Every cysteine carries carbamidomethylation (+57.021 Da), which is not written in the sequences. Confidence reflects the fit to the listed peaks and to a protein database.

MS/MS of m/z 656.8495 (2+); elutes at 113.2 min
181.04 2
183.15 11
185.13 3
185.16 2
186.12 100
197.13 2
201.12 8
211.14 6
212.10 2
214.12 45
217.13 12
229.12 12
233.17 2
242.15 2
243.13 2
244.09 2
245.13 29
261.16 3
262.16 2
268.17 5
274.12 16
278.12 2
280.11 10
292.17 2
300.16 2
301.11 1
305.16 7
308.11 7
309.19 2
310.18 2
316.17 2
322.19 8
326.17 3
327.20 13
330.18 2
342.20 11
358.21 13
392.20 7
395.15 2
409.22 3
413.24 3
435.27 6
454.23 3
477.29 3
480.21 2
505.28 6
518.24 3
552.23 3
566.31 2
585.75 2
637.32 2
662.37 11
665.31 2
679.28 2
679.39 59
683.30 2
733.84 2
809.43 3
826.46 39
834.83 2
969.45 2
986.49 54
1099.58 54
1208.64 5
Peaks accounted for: y2 322.19 | y3 435.27 | y5 679.39 | y6 826.46 | y7 986.49 | y8 1099.58 | b2 214.12 | b3 327.20 | y2-NH3 305.16 | y5-NH3 662.37 | y6-NH3 809.43 | b3-H2O 309.19 | b3-NH3 310.18 | a2 186.12 | internal-FP-CO 217.13 | internal-FI-CO 233.17 | internal-FP 245.13 | internal-FI 261.16 | internal-LC 274.12 | internal-CF-CO 280.11 | internal-CF 308.11 | internal-PFI 358.21 | internal-FPF 392.20 | internal-FPFI 505.28 | internal-CFPF 552.23
Leading candidate: NVLCFPFIFR (0.99)
Modifications: only the fixed ones; Molecular formula: C64H93N15O13S; Monoisotopic mass: 1311.6798 Da; Intensity explained: 80%; Cleavages seen: 6 of 9; Stretches of unproven order: N1-V2, P6-F7, F9-R10

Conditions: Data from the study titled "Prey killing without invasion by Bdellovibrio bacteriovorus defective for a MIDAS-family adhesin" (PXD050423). Experimental condition: organism: Escherichia coli prey with Bdellovibrio bacteriovorus predator; strain: B. bacteriovorus HD100 Δbd0875 on E. coli S17-1; material: empty bdelloplasts enriched by Percoll gradient; genotype: predator deletion of bd0875 (MIDAS adhesin). The protein sample was treated with trypsin for digestion. Data were collected with HCD fragmentation on Q Exactive.